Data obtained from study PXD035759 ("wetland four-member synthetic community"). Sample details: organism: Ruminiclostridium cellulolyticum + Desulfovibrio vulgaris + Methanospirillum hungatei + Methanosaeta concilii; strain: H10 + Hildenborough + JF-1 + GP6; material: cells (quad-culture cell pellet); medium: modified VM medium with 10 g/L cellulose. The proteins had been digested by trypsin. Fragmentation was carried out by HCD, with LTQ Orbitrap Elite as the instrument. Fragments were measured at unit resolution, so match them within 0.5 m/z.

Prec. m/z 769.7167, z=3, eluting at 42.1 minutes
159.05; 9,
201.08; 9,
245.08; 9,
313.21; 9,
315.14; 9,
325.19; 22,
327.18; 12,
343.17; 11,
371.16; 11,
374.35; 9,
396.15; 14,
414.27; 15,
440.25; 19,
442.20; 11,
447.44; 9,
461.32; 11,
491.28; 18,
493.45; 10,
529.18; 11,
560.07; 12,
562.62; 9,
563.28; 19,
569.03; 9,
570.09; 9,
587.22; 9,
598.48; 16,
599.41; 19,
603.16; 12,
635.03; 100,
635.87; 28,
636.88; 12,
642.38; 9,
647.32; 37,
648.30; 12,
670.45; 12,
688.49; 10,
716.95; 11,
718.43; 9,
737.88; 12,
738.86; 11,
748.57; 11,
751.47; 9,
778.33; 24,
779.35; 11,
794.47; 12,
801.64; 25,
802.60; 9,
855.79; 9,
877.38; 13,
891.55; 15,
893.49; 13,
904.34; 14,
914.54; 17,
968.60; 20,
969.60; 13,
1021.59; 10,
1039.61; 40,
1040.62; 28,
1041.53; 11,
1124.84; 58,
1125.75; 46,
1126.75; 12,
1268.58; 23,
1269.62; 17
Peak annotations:
491.28 → y4
647.32 → y6
778.33 → y7
877.38 → y8
1268.58 → y11
635.03 → y11^2
670.45 → y12^2
327.18 → b3
440.25 → b4
598.48 → b6
968.60 → b10
1039.61 → b11
569.03 → b12^2
642.38 → b13^2
1021.59 → b11-H2O
560.07 → b12-H2O^2
648.30 → y6 isotope
779.35 → y7 isotope
969.60 → b10 isotope
1269.62 → y11 isotope
Assignment: KVVISAPSADAPM[+15.9949]FVMGVNDDK (60%) / KVVISAPSADAPMFVM[+15.9949]GVNDDK (40%)
Measured neutral mass: 2306.128 Da